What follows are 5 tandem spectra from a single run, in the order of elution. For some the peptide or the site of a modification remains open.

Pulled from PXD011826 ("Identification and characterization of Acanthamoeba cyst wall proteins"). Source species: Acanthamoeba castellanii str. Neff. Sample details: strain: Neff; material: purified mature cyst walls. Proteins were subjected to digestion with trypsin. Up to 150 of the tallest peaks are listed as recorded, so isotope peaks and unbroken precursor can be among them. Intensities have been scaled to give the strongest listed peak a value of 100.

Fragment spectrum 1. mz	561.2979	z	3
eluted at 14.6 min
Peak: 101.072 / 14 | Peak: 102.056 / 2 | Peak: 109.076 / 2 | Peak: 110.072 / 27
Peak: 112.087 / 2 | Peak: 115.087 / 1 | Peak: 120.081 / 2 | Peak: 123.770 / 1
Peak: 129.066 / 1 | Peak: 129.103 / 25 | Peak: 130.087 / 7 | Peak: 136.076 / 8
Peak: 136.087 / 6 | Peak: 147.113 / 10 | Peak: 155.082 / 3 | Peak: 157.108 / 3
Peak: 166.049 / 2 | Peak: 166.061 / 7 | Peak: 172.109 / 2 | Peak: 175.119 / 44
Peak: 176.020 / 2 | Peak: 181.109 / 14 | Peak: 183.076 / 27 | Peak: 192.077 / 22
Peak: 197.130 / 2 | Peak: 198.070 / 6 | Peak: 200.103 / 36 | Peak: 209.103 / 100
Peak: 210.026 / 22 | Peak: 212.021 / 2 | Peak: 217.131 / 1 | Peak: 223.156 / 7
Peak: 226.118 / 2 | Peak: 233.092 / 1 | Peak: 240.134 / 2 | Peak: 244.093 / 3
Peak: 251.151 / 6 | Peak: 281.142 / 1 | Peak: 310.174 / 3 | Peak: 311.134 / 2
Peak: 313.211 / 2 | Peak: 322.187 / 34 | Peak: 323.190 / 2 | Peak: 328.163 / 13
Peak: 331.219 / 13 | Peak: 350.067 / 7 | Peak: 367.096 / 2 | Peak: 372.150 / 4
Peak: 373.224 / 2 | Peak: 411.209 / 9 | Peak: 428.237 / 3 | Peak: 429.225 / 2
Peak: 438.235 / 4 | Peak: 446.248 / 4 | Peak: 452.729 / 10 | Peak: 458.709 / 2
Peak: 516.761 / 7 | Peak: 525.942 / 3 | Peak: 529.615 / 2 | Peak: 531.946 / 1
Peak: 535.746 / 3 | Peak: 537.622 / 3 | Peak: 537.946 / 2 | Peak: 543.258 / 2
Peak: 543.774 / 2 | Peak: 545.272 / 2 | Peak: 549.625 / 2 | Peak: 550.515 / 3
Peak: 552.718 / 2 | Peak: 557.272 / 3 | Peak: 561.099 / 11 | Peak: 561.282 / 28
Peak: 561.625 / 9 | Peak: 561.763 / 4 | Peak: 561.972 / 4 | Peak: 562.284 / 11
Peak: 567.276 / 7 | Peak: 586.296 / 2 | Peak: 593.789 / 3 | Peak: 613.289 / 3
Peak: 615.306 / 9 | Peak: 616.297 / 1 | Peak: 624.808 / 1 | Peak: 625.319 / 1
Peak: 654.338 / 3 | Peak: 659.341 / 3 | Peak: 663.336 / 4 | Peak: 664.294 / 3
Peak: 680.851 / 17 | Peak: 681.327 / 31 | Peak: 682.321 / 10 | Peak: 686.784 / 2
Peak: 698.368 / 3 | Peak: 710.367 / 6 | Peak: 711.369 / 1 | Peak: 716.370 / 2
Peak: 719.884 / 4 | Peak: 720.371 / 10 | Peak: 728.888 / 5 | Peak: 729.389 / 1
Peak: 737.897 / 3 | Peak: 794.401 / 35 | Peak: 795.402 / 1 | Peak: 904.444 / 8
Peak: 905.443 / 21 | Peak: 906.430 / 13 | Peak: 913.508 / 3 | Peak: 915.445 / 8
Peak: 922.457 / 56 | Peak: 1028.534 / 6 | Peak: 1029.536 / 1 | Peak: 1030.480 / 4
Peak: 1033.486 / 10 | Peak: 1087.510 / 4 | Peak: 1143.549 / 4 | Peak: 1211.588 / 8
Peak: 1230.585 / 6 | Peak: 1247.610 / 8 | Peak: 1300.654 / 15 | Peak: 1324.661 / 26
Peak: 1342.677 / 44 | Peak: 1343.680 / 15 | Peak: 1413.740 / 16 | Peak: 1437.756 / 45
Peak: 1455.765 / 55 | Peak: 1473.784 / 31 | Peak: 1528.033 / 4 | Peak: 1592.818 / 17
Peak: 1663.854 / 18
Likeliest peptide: AHILTGGTRVDDDRR [90%]
Calculated monoisotopic mass: 1680.8656 Da
Bonds covered: 9 of 14
Organism: Acanthamoeba castellanii
Neutral mass: 1680.872 Da
Peaks accounted for: 209.103 = b2, 1455.765 = y13-H2O, 175.119 = y1, 1342.677 = y12-H2O, 322.187 = b3, 1473.784 = y13, 110.072 = immonium H, 1592.818 = y14-H2O, 680.851 = y12^2+, 1343.680 = y12-H2O isotope, 181.109 = a2, 331.219 = y2, 615.306 = y11-H2O^2+, 1247.610 = y11, 516.761 = y8^2+, 1230.585 = y11-NH3, 446.248 = y3, 157.108 = y1-H2O, 428.237 = y3-H2O, 545.272 = y9^2+, 429.225 = y3-NH3, 313.211 = y2-H2O, 112.087 = immonium R-NH3, 323.190 = b3 isotope, 281.142 = y4^2+

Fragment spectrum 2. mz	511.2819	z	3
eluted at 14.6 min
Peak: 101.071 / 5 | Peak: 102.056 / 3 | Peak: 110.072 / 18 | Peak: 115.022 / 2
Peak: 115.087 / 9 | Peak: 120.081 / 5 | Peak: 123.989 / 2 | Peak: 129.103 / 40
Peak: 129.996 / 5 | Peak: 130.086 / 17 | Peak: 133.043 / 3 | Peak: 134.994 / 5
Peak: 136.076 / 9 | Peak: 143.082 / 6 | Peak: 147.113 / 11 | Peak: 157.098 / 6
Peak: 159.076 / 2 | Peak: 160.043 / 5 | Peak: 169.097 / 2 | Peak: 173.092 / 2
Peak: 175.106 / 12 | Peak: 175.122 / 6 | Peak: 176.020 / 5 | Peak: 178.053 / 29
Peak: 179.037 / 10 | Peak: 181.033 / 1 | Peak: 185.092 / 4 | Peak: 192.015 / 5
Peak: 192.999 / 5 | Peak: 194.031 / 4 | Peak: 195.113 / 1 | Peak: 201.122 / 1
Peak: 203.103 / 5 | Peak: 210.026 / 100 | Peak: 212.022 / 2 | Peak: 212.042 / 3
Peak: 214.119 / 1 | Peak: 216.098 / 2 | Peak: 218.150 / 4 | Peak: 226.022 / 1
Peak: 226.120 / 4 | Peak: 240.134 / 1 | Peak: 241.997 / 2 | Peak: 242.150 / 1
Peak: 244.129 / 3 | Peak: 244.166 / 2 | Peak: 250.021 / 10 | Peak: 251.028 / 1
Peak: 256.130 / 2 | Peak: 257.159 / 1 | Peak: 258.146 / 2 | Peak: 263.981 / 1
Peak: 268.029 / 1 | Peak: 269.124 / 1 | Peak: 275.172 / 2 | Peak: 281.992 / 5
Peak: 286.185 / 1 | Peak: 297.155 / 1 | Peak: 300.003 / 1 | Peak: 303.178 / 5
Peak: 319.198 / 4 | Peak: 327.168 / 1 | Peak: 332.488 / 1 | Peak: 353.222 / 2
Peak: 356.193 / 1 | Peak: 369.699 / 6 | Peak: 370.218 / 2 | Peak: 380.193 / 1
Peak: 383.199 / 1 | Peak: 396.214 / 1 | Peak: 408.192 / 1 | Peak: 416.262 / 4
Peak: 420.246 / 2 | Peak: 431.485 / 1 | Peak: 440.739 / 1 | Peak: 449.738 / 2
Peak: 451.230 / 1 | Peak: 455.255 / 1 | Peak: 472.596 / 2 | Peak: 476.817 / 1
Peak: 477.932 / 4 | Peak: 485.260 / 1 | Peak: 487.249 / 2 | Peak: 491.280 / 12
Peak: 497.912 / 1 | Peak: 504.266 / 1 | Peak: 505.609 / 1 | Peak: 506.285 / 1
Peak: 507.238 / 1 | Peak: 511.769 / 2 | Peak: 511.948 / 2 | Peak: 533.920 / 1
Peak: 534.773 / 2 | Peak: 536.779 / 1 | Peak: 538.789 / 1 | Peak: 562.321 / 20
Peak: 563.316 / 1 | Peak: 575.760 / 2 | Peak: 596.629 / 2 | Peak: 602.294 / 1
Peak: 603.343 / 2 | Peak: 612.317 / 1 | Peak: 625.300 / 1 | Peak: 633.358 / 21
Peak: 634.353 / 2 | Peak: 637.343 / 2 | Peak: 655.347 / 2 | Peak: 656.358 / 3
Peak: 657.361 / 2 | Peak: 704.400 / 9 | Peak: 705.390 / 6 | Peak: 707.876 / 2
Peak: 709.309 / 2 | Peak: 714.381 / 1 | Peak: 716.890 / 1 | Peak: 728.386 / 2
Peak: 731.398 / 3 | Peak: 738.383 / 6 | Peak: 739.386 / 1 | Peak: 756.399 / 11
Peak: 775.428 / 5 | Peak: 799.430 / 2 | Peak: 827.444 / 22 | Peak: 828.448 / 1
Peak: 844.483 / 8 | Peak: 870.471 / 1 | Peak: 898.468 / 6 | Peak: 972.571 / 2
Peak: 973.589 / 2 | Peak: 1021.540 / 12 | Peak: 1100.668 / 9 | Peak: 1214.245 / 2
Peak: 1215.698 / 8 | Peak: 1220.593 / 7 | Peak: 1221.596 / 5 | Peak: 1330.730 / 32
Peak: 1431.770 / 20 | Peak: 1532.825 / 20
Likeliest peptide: VGWPGTTKAILTC(cam)K [35%]
Neutral mass: 1530.824 Da
Peaks accounted for: 129.103 = a2, 827.444 = b8, 130.086 = y1-NH3, 147.113 = y1, 898.468 = b9, 157.098 = b2, 705.390 = y6, 133.043 = immonium C(cam), 707.876 = y13-H2O^2+, 449.738 = b9^2+, 634.353 = y5, 505.609 = prec-NH3^3+, 506.285 = b10^2+, 408.192 = y3, 440.739 = b9-H2O^2+, 716.890 = y13^2+, 828.448 = b8 isotope

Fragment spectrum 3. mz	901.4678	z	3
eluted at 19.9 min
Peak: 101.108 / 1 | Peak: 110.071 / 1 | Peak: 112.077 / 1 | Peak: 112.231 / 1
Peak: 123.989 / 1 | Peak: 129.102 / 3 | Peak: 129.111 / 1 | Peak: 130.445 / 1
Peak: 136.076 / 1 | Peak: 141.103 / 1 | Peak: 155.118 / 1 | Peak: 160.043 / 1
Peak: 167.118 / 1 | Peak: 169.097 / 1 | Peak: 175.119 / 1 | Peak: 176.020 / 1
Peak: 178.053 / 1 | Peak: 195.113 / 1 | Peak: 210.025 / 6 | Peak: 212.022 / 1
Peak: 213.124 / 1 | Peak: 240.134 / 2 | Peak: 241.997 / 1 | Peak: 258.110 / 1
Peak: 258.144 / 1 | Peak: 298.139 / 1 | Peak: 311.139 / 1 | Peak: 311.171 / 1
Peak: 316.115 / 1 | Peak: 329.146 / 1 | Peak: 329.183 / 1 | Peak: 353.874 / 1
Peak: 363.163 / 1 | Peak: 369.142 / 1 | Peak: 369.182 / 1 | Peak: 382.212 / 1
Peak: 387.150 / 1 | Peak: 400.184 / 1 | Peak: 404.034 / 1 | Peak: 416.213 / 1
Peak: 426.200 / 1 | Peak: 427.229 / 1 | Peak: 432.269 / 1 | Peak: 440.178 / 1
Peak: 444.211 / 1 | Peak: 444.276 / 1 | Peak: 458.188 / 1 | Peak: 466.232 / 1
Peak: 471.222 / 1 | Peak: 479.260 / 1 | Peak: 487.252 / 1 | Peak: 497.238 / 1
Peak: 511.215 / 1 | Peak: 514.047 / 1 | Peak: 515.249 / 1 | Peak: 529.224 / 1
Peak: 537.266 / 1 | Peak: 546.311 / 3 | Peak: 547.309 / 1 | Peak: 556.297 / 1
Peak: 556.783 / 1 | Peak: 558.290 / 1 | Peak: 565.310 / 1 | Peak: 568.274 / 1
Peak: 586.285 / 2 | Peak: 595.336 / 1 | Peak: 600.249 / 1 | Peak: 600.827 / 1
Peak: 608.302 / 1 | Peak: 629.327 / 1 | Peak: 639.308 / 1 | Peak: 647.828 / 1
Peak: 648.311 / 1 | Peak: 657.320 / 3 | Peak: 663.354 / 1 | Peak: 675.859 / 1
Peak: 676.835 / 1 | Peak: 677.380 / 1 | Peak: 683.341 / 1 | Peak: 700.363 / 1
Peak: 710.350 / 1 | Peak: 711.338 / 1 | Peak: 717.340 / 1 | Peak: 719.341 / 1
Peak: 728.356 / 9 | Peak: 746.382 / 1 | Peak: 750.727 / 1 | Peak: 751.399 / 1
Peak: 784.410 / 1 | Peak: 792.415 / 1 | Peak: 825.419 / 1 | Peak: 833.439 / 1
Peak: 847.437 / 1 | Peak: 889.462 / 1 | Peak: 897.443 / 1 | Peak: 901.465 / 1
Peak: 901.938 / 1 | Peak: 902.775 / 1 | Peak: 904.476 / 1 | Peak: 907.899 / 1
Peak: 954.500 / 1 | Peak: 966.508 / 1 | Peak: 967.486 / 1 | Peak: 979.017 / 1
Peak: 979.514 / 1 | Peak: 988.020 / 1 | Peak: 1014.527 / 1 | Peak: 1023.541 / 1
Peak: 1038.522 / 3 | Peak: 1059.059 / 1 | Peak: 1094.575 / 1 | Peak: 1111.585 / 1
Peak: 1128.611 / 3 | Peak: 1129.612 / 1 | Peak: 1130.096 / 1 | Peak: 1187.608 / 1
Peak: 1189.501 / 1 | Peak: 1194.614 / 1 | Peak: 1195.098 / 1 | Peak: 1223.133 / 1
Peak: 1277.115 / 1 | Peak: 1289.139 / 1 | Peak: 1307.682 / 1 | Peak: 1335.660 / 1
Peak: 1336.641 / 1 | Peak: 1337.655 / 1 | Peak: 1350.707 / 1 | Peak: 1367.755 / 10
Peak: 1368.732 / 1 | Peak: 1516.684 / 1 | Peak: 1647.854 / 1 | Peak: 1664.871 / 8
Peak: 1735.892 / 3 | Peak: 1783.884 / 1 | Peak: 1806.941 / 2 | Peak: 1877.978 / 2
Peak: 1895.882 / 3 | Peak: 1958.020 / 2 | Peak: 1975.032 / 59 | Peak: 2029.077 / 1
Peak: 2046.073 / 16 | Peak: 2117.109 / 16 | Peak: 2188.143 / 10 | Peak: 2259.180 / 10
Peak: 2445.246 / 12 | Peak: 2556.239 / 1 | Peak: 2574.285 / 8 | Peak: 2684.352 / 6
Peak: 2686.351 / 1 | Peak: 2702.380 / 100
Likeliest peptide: unknown
Neutral mass: 2701.382 Da

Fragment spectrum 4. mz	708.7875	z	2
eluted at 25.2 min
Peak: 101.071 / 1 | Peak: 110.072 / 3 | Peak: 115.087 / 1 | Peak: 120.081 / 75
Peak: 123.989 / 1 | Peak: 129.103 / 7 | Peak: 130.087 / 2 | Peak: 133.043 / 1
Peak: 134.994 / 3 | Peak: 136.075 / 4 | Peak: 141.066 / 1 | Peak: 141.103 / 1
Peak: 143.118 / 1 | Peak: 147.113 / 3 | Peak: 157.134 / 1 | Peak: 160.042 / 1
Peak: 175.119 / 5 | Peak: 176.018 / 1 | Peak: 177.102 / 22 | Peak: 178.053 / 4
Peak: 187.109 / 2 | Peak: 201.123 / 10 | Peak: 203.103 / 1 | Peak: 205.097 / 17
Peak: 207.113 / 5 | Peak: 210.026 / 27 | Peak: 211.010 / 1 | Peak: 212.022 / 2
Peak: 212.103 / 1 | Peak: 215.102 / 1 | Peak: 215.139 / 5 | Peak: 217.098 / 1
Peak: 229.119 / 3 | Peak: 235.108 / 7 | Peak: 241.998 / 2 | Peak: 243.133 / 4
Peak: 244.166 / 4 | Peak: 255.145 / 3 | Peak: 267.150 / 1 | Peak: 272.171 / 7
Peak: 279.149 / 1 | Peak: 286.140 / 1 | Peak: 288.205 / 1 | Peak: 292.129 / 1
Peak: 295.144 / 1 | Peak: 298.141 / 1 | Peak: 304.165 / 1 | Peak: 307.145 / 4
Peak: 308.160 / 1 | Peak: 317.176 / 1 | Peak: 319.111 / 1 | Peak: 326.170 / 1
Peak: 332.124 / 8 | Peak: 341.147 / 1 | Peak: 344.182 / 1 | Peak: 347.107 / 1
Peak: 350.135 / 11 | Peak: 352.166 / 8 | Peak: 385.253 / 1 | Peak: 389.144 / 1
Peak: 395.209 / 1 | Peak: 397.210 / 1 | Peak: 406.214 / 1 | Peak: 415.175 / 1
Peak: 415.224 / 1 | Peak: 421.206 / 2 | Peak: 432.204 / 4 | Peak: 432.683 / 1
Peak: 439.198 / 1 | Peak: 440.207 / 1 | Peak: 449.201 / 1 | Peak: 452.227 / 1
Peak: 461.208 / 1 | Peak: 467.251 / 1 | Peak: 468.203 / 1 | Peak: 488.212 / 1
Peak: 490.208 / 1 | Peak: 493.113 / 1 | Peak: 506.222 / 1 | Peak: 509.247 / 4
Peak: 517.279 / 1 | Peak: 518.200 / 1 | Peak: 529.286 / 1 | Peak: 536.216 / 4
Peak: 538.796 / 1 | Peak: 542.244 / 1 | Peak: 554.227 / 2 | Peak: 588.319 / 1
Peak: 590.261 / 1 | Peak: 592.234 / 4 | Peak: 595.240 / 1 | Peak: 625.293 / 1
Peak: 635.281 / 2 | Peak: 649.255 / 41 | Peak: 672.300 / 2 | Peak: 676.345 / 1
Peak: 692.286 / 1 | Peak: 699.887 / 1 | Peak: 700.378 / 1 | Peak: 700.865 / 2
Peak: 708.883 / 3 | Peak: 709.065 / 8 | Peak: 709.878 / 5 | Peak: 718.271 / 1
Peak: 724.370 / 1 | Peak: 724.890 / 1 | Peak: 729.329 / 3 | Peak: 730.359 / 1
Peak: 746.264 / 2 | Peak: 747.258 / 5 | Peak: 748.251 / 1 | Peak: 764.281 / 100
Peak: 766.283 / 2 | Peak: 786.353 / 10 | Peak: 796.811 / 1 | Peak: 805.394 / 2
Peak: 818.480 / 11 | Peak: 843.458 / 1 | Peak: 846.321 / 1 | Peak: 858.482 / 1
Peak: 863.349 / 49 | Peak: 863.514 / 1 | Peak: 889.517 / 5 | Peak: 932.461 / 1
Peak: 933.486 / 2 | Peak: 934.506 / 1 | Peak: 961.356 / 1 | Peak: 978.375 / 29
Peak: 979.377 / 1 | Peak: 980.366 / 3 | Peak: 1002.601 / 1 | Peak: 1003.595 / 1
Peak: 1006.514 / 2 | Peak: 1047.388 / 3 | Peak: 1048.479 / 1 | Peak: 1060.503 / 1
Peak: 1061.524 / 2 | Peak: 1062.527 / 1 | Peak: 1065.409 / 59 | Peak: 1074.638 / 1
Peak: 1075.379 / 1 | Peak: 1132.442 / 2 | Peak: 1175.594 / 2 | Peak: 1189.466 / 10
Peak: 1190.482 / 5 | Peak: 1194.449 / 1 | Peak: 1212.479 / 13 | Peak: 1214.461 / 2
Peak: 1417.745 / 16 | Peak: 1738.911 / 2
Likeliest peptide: no reliable match
Neutral mass: 1415.560 Da

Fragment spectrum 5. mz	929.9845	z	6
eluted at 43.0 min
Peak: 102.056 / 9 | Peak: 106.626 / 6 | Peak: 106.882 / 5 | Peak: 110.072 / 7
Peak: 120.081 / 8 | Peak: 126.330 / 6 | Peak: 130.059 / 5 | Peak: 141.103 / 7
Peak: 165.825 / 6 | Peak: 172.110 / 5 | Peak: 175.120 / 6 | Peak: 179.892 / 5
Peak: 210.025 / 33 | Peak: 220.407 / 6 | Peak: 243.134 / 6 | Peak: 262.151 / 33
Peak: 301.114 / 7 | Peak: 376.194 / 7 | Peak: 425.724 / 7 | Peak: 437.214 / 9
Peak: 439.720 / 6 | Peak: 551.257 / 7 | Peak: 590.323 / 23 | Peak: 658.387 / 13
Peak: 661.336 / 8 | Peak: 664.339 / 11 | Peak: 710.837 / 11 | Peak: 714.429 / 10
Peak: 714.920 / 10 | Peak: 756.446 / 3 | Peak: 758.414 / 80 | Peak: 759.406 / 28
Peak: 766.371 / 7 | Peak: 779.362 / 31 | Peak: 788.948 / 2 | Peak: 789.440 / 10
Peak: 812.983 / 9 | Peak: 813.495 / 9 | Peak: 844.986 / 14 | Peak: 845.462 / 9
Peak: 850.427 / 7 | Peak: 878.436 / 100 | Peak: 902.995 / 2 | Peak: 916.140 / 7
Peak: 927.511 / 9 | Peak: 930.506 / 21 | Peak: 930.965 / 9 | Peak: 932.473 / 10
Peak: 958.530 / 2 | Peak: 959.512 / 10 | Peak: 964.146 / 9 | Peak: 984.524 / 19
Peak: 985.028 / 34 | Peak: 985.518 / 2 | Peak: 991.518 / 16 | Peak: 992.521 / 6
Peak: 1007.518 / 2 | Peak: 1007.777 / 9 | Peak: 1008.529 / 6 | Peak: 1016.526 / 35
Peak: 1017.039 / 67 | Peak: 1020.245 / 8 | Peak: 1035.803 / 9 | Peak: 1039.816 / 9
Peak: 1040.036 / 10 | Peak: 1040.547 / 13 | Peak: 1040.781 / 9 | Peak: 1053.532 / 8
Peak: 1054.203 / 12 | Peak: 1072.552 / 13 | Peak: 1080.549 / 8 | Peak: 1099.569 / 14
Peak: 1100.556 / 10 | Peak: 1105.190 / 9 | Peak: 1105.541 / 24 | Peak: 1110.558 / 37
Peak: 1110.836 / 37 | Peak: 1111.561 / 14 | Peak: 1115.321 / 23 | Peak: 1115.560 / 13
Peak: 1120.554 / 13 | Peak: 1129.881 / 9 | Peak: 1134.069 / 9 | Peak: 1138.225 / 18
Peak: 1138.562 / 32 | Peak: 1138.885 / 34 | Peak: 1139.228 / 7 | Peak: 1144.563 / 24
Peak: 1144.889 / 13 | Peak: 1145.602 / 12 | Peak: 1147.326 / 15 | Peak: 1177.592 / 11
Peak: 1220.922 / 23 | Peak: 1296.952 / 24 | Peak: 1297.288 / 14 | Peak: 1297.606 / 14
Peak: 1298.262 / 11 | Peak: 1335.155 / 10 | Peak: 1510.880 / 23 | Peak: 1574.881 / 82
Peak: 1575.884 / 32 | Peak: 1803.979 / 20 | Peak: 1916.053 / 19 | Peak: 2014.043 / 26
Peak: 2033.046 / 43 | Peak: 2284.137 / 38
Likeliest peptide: not identified
Neutral mass: 5573.863 Da